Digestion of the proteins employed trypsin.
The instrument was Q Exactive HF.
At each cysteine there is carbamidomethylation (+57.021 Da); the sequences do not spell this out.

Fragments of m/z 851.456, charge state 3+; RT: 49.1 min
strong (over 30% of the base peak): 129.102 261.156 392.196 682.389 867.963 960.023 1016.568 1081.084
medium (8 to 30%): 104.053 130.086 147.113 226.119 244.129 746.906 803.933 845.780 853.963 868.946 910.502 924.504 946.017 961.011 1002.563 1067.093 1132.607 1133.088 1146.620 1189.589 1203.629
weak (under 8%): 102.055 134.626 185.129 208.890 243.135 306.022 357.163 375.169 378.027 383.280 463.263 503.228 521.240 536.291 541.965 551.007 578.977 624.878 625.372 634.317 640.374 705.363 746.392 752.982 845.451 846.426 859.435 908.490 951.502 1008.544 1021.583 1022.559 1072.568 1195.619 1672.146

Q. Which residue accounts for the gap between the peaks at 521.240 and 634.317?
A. Taking the difference yields 113.077, in agreement with leucine or isoleucine (L/I), residue mass 113.084.

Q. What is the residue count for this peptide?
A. 21 amino acid residues.

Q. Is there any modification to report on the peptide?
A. No reportable modification.

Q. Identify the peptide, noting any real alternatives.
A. LIRQEERLPIDENQLALEMNK - confident

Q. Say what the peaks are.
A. 682.389 -> b11^2+, 1081.084 -> b18^2+, 960.023 -> b16^2+, 129.102 -> y1-H2O, 867.963 -> b14^2+, 261.156 -> y2, 1016.568 -> b17^2+, 392.196 -> y3, 924.504 -> b15^2+, 147.113 -> y1, 1146.620 -> b19^2+, 1203.629 -> b20^2+, 845.780 -> p-NH3^3+, 244.129 -> y2-NH3, 130.086 -> y1-NH3, 746.906 -> b12^2+, 1189.589 -> y10, 803.933 -> b13^2+, 104.053 -> immonium M, 705.363 -> y6, 521.240 -> y4, 624.878 -> b10^2+, 375.169 -> y3-NH3, 640.374 -> b5, 1072.568 -> b18-NH3^2+, 634.317 -> y5, 1021.583 -> b8-NH3, 845.451 -> p-H2O^3+, 908.490 -> b7-NH3, 951.502 -> b16-NH3^2+, 243.135 -> LE internal, 102.055 -> immonium E, 185.129 -> LA internal, 463.263 -> b7^2+, 383.280 -> b3, 503.228 -> y4-H2O

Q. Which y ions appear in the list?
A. y1, y2, y3, y4, y5, y6 and y10.

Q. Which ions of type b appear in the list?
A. b3, b5, b7, b10, b11, b12, b13, b14, b15, b16, b17, b18, b19 and b20.